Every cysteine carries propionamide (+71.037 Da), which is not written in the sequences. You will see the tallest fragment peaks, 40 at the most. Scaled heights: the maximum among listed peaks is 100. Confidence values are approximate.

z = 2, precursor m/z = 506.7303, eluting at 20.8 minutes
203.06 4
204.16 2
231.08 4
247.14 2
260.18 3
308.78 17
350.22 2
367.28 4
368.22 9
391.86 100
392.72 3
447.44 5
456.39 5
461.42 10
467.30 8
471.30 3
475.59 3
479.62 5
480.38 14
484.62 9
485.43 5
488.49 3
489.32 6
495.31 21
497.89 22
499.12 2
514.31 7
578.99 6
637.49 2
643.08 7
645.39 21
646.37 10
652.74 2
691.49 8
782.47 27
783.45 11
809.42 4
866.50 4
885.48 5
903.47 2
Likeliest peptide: TEHMFYGK
Est. probability: 0.99
Chemical formula: C46H65N11O13S; Theoretical neutral mass: 1011.4484 Da; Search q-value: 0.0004; Neutral mass: 1011.446 Da; Stretches of unproven order: none
Peaks accounted for: 391.86: y6²⁺; 782.47: y6; 497.89: p-H2O²⁺; 645.39: y5; 783.45: y6 M+1; 646.37: b5; 368.22: b3; 514.31: y4; 456.39: y7²⁺; 367.28: y3; 809.42: b6; 231.08: b2; 866.50: b7; 471.30: a4; 204.16: y2

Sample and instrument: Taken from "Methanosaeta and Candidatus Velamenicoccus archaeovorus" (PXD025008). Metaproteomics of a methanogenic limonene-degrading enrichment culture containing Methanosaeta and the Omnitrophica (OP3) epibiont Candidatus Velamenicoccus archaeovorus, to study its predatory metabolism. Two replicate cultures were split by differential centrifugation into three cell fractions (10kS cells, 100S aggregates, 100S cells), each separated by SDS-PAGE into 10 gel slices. Recorded for this sample: run type: fraction series; organism: Methanosaeta and Candidatus Velamenicoccus archaeovorus (enrichment culture); material: cells; medium: methanogenic medium with limonene as carbon source; extract: 10 000 S pellet (10kS cells); fraction: gel slice 04. The protein sample was treated with trypsin for digestion. Mass spectrometer LTQ Orbitrap Velos, fragmentation CID. Fragments were measured at unit resolution, so match them within 0.5 m/z.